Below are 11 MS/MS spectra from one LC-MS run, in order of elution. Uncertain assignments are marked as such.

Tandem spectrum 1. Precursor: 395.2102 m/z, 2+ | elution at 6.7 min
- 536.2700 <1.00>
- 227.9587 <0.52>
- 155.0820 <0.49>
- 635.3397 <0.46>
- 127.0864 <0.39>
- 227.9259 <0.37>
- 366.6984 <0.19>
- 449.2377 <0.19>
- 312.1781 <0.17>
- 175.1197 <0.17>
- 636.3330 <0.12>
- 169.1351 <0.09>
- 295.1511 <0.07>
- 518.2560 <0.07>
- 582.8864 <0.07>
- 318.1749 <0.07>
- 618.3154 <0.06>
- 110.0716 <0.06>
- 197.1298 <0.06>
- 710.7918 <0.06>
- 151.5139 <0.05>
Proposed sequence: GPVSHHR (prob. 99%)
Mods: none; Matched intensity: 75%; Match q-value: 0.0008; Cleavage: one end was not made by the enzyme
Annotated peaks: 536.2700 y4, 155.0820 b2, 635.3397 y5, 127.0864 a2, 366.6984 y6++, 449.2377 y3, 312.1781 y2, 175.1197 y1, 169.1351 int(PV-CO), 295.1511 y2-NH3, 518.2560 y4-H2O, 318.1749 y5++, 618.3154 y5-NH3, 110.0716 H immonium, 197.1298 int(PV)

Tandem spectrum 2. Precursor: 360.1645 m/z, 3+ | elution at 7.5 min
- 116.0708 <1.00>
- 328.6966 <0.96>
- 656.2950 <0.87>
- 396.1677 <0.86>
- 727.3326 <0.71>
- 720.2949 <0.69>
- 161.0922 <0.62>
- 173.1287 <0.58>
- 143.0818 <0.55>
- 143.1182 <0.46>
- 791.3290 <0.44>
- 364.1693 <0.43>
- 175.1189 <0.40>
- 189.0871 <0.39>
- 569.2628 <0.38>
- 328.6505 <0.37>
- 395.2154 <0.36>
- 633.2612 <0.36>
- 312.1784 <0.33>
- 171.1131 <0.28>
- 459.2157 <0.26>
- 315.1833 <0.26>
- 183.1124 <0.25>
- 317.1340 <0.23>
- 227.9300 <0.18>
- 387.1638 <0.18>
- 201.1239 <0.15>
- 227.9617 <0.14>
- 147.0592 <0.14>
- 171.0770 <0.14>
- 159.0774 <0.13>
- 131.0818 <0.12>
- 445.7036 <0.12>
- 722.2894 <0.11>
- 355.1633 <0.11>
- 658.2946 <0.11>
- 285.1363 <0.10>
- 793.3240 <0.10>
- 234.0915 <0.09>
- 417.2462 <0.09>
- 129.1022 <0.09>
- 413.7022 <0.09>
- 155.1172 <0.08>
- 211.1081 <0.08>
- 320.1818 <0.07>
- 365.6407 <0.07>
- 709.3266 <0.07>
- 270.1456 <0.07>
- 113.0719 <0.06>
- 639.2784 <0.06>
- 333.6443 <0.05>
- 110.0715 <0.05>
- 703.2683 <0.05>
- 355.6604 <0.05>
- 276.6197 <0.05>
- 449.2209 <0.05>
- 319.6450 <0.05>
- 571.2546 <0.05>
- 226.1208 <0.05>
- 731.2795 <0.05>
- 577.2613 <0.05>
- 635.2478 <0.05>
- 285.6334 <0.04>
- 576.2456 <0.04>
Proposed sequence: STVASC(+71.04)M(+15.99)HR (prob. 90%)
Mods: propionamide on C6 and oxidation on M7; Matched intensity: 53%; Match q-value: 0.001
Annotated peaks: 656.2950 y5-CH4SO, 396.1677 y6++, 727.3326 y6-CH4SO, 720.2949 y5, 161.0922 a2, 791.3290 y6, 364.1693 y6-CH4SO++, 175.1189 y1, 189.0871 b2, 569.2628 y4-CH4SO, 395.2154 y3-CH4SO, 633.2612 y4, 312.1784 y2, 459.2157 y3, 317.1340 y4++, 387.1638 y6-H2O++, 171.0770 b2-H2O, 445.7036 y7++, 285.1363 y4-CH4SO++, 413.7022 y7-CH4SO++, 270.1456 b3-H2O, 110.0715 H immonium, 703.2683 y5-NH3

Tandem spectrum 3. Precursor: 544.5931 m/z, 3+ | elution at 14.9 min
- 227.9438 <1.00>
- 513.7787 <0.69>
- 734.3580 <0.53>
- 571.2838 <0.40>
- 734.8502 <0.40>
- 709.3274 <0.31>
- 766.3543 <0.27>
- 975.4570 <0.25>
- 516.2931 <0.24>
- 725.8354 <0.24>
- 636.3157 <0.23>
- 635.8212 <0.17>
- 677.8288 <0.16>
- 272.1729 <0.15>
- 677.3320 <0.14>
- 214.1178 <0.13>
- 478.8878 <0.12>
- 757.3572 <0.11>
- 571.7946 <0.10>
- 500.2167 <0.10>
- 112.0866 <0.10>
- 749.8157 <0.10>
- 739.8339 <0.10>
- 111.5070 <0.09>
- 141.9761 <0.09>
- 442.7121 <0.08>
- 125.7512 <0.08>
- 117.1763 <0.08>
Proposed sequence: VNM(+15.99)EDLREQTHSR with an M+1 precursor (prob. 99%)
Mods: oxidation on M3; Matched intensity: 38%; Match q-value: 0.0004
Annotated peaks: 513.7787 y8++, 571.2838 y9++, 709.3274 y11++, 766.3543 y12++, 635.8212 y10++, 677.8288 y11-CH4SO++ isotope, 677.3320 y11-CH4SO++, 214.1178 b2, 757.3572 y6, 112.0866 R-NH3 immonium

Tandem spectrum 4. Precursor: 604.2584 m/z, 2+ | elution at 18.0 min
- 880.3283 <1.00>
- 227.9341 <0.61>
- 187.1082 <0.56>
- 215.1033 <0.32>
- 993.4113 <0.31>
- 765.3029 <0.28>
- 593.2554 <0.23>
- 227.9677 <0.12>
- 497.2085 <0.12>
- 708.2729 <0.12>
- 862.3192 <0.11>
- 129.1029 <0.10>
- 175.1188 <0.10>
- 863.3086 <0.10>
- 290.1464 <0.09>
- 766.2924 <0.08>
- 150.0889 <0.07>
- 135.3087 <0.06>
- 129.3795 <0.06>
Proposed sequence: DVLDGDSSEDR (prob. 99%)
Mods: none; Matched intensity: 75%; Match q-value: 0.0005; Species: Heterocephalus glaber; Cleavage: one end was not made by the enzyme
Annotated peaks: 880.3283 y8, 187.1082 a2, 215.1033 b2, 993.4113 y9, 765.3029 y7, 593.2554 y5, 497.2085 y9++, 708.2729 y6, 862.3192 y8-H2O, 175.1188 y1, 863.3086 y8-NH3, 290.1464 y2

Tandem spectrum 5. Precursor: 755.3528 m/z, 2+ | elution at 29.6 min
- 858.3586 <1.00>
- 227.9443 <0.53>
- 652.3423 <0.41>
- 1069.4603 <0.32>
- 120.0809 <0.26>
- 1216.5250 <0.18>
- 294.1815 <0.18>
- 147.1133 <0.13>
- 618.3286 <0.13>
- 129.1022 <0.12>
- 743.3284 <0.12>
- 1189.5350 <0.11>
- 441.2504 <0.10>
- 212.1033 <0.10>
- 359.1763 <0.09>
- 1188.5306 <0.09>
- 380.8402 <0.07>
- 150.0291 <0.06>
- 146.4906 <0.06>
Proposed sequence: AAAEREDDPNFFK (prob. 90%)
Mods: none; Matched intensity: 77%; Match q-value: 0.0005; Cleavage: one end was not made by the enzyme
Annotated peaks: 858.3586 b8, 652.3423 y5, 1069.4603 b10, 120.0809 F immonium, 1216.5250 b11, 294.1815 y2, 147.1133 y1, 129.1022 y1-H2O, 743.3284 b7, 1189.5350 a11 isotope, 441.2504 y3, 212.1033 int(PN), 1188.5306 a11

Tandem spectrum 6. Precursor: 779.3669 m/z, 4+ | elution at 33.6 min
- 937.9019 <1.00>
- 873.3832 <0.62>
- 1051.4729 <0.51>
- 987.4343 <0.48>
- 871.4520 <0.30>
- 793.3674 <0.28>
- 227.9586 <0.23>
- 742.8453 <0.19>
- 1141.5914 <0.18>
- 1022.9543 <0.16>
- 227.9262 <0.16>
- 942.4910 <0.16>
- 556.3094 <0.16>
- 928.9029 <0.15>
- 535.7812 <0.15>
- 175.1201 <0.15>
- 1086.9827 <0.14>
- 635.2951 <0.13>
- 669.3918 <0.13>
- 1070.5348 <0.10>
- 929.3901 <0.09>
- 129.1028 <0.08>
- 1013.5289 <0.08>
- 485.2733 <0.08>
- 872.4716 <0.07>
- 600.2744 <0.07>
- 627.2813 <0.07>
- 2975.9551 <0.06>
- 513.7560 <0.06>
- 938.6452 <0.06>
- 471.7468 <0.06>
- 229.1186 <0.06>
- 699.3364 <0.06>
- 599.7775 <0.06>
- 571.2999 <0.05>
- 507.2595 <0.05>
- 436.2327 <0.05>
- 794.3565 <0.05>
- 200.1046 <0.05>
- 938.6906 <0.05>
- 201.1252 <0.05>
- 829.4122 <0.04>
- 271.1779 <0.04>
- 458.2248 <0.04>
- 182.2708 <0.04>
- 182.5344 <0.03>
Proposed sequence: KVEGAALSN(+0.98)AAGAVEC(+57.02)TSQAGDRGSVSSYDR (prob. 95%)
Mods: deamidation on N9 and carbamidomethylation on C16; Matched intensity: 86%; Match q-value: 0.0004; Species: Heterocephalus glaber
Annotated peaks: 937.9019 y17++, 873.3832 y16++, 1051.4729 y20++, 987.4343 y18++, 871.4520 b9, 793.3674 y15++, 742.8453 y14++, 1141.5914 b13, 1022.9543 y19++, 942.4910 b10, 556.3094 b6, 928.9029 y17-H2O++, 535.7812 b12++, 175.1201 y1, 1086.9827 y21++, 635.2951 y12++, 669.3918 b7, 1070.5348 b12, 929.3901 y17-NH3++, 1013.5289 b11, 485.2733 b5, 600.2744 y11++ isotope, 627.2813 y5, 513.7560 y9++, 471.7468 b10++, 229.1186 int(VE), 699.3364 y13++, 599.7775 y11++, 571.2999 b13++, 507.2595 b11++, 436.2327 b9++, 200.1046 int(QA), 201.1252 int(LS)

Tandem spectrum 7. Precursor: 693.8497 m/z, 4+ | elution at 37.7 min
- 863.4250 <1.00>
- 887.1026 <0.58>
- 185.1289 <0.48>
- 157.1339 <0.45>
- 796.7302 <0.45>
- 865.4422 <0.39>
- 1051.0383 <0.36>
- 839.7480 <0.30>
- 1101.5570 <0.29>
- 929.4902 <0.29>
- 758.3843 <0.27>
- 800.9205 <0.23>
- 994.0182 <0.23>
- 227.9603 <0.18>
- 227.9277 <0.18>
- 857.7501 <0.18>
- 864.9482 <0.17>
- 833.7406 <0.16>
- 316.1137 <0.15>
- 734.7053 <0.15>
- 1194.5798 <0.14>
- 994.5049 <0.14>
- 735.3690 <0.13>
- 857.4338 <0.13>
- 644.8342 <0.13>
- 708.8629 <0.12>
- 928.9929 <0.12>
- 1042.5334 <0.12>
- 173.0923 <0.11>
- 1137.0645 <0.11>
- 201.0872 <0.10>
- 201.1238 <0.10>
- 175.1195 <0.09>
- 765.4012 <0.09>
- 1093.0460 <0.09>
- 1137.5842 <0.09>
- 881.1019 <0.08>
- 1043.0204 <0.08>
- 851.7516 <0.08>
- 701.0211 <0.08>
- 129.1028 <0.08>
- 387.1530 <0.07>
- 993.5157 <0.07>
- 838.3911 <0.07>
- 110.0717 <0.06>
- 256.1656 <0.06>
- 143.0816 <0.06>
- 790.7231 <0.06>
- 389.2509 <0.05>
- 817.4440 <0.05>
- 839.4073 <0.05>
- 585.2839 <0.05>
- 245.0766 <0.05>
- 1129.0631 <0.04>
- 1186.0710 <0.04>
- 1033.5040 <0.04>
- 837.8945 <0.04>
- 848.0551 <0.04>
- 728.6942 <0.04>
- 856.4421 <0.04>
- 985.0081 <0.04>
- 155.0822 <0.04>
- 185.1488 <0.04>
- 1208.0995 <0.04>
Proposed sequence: LAAEDATNEKQ(+0.98)ALQGEREGLEETLR (prob. 70%); or LAAEDATN(+0.98)EKQALQGEREGLEETLR (prob. 25%)
The site of the modification is ambiguous.
Annotated peaks (top candidate): 863.4250 y23+++, 887.1026 y24+++, 185.1289 b2, 157.1339 a2, 796.7302 y21+++, 865.4422 y15++, 1051.0383 y18++, 839.7480 y22+++, 1101.5570 y19++, 929.4902 y16++, 758.3843 y20+++, 800.9205 y14++, 994.0182 y17++, 316.1137 int(AED), 734.7053 y19+++, 1194.5798 y21++, 644.8342 y11++, 708.8629 y12++, 1042.5334 y18-NH3++, 173.0923 int(AT), 1137.0645 y20++, 201.0872 int(AE), 175.1195 y1, 765.4012 y13++, 1093.0460 y19-NH3++, 701.0211 y18+++, 387.1530 int(AAED), 256.1656 b3, 143.0816 int(AA), 389.2509 y3, 817.4440 y7, 245.0766 int(ED), 1186.0710 y21-NH3++, 856.4421 y15-H2O++, 985.0081 y17-H2O++, 155.0822 int(AT-H2O)

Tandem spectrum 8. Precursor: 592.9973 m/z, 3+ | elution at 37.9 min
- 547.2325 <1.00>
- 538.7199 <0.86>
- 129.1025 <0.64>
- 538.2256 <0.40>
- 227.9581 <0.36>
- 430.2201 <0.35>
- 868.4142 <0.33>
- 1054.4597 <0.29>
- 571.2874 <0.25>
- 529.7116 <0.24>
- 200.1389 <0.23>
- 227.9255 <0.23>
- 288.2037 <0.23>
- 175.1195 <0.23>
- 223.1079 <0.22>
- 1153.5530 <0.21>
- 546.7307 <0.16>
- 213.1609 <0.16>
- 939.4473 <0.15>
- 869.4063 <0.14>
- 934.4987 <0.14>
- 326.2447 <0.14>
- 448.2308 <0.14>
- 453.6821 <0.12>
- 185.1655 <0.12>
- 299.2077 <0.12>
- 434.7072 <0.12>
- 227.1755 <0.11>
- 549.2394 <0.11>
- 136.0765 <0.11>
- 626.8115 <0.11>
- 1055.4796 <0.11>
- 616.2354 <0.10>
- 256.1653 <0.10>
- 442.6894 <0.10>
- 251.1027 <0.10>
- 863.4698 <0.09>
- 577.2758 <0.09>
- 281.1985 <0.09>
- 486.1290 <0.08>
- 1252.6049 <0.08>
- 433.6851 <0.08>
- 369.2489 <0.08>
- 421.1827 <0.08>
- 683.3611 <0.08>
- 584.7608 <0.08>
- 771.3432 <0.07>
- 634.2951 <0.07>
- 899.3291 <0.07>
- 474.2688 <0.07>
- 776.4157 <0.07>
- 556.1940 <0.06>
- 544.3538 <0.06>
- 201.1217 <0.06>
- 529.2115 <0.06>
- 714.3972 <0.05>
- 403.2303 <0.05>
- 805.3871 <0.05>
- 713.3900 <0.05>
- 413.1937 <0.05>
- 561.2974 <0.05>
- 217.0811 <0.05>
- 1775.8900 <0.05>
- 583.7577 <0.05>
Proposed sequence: AKVLLVVDAPHADW(+15.99)AR (prob. 75%)
Annotated peaks: 430.2201 y3-H2O, 868.4142 y7, 1054.4597 y9, 200.1389 b2, 175.1195 y1, 1153.5530 y10, 939.4473 y8, 326.2447 int(VLL), 448.2308 y3, 299.2077 b3, 434.7072 y7++, 626.8115 y11++, 577.2758 y10++, 281.1985 b3-H2O, 1252.6049 y11, 421.1827 int(DAPH), 683.3611 y12++, 771.3432 y6, 634.2951 y5

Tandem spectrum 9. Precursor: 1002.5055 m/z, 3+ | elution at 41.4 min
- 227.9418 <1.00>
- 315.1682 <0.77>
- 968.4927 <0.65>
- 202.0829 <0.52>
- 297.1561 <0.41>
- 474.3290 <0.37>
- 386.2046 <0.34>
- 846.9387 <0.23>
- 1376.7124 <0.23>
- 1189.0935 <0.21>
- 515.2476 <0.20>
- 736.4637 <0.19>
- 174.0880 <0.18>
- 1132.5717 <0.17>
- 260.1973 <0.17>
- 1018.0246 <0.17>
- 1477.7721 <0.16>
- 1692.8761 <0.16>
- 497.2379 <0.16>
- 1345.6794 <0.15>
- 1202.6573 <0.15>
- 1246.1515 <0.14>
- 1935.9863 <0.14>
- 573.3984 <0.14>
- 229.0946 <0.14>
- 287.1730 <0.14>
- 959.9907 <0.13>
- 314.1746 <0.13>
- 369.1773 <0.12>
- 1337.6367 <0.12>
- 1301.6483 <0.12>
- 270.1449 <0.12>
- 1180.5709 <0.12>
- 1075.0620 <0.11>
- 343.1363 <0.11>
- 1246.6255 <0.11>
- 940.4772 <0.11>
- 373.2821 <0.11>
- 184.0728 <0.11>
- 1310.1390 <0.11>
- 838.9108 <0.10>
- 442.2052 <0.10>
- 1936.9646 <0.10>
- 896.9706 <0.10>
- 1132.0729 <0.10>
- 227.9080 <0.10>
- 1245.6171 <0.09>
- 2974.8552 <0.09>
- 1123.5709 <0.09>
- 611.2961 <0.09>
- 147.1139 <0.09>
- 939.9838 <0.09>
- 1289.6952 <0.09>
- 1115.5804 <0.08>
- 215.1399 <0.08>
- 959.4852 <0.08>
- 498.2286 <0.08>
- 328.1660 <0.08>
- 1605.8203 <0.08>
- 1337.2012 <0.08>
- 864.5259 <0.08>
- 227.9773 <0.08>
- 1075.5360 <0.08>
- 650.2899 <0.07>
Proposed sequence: NSIAELNNNVGSVSQTSSSNHQYVTLLK with an M+1 precursor (prob. 99%)
Mods: none; Matched intensity: 76%; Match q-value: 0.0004; Species: Heterocephalus glaber
Annotated peaks: 315.1682 b3, 968.4927 y18++, 202.0829 b2, 297.1561 b3-H2O, 474.3290 y4, 386.2046 b4, 846.9387 y15++, 1376.7124 y12, 1189.0935 y22++, 515.2476 b5, 736.4637 y6, 174.0880 a2, 1132.5717 y21++ isotope, 260.1973 y2, 1018.0246 y19++, 1477.7721 y13, 1692.8761 y15, 497.2379 b5-H2O, 1345.6794 y25++, 1202.6573 y10, 1935.9863 y18, 573.3984 y5, 229.0946 int(NN), 287.1730 a3, 959.9907 y18-NH3++, 314.1746 int(IAE), 369.1773 b4-NH3, 1301.6483 y24-NH3++, 1180.5709 y22-NH3++, 1075.0620 y20++, 343.1363 int(NNN), 940.4772 y17++ isotope, 373.2821 y3, 184.0728 b2-H2O, 442.2052 int(NNNV), 1132.0729 y21++, 1123.5709 y21-NH3++, 611.2961 b6-NH3, 147.1139 y1, 939.9838 y17++, 1289.6952 y11, 215.1399 int(TL), 959.4852 y18-H2O++, 498.2286 b5-NH3, 1605.8203 y14, 864.5259 y7

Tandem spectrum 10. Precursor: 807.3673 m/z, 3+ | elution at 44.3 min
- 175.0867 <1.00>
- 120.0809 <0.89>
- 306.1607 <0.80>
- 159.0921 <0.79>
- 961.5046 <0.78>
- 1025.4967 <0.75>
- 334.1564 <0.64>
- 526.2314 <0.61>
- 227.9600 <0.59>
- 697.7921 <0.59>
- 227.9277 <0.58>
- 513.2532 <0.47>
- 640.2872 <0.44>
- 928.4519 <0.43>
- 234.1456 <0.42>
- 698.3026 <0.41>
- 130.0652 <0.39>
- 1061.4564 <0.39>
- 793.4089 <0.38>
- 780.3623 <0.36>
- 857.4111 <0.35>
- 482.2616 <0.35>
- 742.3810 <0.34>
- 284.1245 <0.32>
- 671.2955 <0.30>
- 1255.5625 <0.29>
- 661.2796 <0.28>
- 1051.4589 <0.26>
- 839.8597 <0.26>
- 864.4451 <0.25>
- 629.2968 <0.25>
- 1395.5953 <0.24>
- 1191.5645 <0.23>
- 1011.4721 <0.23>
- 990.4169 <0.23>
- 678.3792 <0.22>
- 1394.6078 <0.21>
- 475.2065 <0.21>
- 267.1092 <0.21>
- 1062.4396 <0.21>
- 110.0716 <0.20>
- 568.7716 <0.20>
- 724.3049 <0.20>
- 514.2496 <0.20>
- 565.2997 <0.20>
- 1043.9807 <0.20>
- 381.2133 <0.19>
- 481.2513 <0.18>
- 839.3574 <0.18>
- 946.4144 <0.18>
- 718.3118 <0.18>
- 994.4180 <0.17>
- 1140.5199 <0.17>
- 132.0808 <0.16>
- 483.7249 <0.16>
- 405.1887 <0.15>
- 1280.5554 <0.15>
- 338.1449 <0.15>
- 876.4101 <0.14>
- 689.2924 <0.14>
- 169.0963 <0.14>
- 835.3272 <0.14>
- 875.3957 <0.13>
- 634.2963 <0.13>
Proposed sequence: FWAHEHWGLDDPADLM(+15.99)TFSK with an M+1 precursor (prob. 99%)
Mods: oxidation on M16; Matched intensity: 64%; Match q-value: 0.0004
Annotated peaks: 120.0809 F immonium, 306.1607 a2, 159.0921 W immonium, 961.5046 y9-CH4SO, 1025.4967 y9, 334.1564 b2, 526.2314 b8++, 697.7921 b11++, 513.2532 y9++, 640.2872 b10++, 928.4519 y8, 234.1456 y2, 793.4089 y7-CH4SO, 857.4111 y7, 482.2616 y4, 742.3810 y6, 284.1245 int(DPA), 671.2955 b5, 1255.5625 y11, 1051.4589 b8, 839.8597 b14++ isotope, 864.4451 y8-CH4SO, 629.2968 y5, 678.3792 y6-CH4SO, 1394.6078 b11, 475.2065 int(AHEH), 267.1092 int(HE), 110.0716 H immonium, 565.2997 y5-CH4SO, 381.2133 y3, 481.2513 y9-CH4SO++, 839.3574 b14++, 1140.5199 y10, 405.1887 b3, 338.1449 int(AHE), 169.0963 int(PA)

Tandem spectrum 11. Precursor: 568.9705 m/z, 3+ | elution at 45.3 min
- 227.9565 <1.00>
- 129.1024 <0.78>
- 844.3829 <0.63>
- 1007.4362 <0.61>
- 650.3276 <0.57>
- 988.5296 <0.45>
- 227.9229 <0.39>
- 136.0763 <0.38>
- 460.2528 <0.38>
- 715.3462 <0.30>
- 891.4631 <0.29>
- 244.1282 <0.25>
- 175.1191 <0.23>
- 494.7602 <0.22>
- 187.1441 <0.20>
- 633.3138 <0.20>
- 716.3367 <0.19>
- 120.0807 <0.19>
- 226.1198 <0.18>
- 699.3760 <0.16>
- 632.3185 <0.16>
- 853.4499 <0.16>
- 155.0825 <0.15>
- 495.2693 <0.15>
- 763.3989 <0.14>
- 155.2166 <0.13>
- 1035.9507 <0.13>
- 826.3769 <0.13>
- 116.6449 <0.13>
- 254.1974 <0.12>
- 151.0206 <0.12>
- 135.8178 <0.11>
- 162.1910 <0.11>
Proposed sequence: AATITATSPGALW(+3.99)GLDR (prob. 40%)
Annotated peaks: 650.3276 y5, 988.5296 y9, 460.2528 y4, 891.4631 y8, 244.1282 b3, 175.1191 y1, 494.7602 y9++, 226.1198 b3-H2O, 699.3760 b8-H2O, 632.3185 y5-H2O, 853.4499 b10-H2O, 763.3989 y6

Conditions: Species listed for the study: Mus musculus and Heterocephalus glaber. Tissue homogenized in RIPA, SDS-PAGE, gel bands (22-65 kDa) excised, reduced, alkylated, trypsin digested, StageTip cleanup; nanoLC C18 on Orbitrap Exploris 480 with FAIMS (-40/-60 V), DDA top 12. Conditions of this sample: extract: in-gel tryptic digest. Proteins were digested with trypsin. Which instrument and fragmentation? Orbitrap Exploris 480 and HCD.